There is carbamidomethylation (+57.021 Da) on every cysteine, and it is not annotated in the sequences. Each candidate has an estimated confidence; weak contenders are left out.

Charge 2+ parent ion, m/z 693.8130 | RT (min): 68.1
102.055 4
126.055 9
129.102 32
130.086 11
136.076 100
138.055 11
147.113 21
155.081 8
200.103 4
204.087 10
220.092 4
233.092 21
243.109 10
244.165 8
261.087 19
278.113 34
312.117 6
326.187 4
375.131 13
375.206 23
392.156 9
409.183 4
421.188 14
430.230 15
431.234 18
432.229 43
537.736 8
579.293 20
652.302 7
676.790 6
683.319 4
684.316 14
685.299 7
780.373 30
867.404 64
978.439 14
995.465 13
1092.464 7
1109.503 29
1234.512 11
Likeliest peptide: YNNQSSNFGPMK
Conf.: 0.99
Alternative assignments: n/a
PTMs: none | Formula: C59H87N17O20S | Calculated monoisotopic mass: 1385.6034 Da | Matched intensity: 73% | Bonds covered: 8 of 11 | Residues the ladder does not order: Y1-N2, S6-N7, P10-M11
Assigned peaks: 129.102 is y1-H2O, 130.086 is y1-NH3, 136.076 is immonium Y, 147.113 is y1, 155.081 is int(GP), 243.109 is int(NQ), 261.087 is b2-NH3, 278.113 is b2, 375.131 is b3-NH3, 375.206 is y3, 392.156 is b3, 432.229 is y4, 579.293 is y5, 685.299 is p-NH3++, 780.373 is y7, 867.404 is y8, 978.439 is y9-NH3, 995.465 is y9, 1109.503 is y10

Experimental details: Material from Homo sapiens was analysed. The sample: material: colorectal tissue, microdissected cells (FFPE); clinical group: normal mucosa. Fragment ions were generated by HCD.